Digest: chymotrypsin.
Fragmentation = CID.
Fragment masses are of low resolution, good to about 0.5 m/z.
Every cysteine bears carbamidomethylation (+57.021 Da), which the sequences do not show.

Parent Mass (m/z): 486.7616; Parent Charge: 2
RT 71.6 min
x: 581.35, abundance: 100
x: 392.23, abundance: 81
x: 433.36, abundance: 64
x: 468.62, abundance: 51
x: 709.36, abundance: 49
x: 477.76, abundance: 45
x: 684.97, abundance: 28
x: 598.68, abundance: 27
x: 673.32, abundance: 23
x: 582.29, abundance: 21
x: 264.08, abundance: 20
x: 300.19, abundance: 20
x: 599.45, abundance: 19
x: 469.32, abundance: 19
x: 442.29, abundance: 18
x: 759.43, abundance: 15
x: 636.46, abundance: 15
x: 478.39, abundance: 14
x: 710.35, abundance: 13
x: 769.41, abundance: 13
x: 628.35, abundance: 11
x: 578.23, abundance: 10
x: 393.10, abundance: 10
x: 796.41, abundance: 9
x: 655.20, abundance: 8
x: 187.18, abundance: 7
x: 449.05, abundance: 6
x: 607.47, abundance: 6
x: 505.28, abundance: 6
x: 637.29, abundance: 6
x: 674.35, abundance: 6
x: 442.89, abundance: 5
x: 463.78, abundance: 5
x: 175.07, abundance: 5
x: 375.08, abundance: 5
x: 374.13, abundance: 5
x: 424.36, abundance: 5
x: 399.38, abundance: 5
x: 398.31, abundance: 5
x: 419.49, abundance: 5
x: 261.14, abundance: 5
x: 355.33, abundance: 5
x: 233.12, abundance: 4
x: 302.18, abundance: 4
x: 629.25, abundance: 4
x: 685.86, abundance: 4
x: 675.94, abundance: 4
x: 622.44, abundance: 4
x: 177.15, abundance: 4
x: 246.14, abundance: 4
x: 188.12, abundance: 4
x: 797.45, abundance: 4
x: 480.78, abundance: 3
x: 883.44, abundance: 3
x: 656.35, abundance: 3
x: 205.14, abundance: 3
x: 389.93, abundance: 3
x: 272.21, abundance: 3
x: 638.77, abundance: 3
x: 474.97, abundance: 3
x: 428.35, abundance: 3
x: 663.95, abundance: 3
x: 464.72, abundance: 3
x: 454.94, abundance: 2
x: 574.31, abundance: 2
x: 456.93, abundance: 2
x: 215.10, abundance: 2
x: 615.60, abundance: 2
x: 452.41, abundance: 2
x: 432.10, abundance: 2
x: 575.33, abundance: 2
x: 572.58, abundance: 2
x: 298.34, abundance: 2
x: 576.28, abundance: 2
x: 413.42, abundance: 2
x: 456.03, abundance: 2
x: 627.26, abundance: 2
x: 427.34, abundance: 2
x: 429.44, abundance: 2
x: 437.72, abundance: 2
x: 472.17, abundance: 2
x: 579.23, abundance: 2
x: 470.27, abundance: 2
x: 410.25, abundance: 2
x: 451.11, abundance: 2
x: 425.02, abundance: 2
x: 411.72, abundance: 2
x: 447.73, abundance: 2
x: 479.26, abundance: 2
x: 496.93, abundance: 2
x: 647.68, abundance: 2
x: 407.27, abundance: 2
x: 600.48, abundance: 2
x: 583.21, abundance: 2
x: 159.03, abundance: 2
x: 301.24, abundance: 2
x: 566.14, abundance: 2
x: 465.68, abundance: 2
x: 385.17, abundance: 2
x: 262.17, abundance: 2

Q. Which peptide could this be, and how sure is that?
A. IWPAIQSSA - 0.99

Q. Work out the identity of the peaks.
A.
mz,ion
177.15,y2
246.14,y3-H2O
264.08,y3
272.21,a2
300.19,b2
374.13,y4-H2O
392.23,y4
393.10,y4 M+1
477.76,precursor-H2O 2+
505.28,y5
581.35,b5
582.29,b5 M+1
673.32,y7
674.35,y7 M+1
709.36,b6
710.35,b6 M+1
796.41,b7
797.45,b7 M+1
883.44,b8

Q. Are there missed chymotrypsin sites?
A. None were missed.

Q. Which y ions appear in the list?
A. y2, y3, y4, y5 and y7.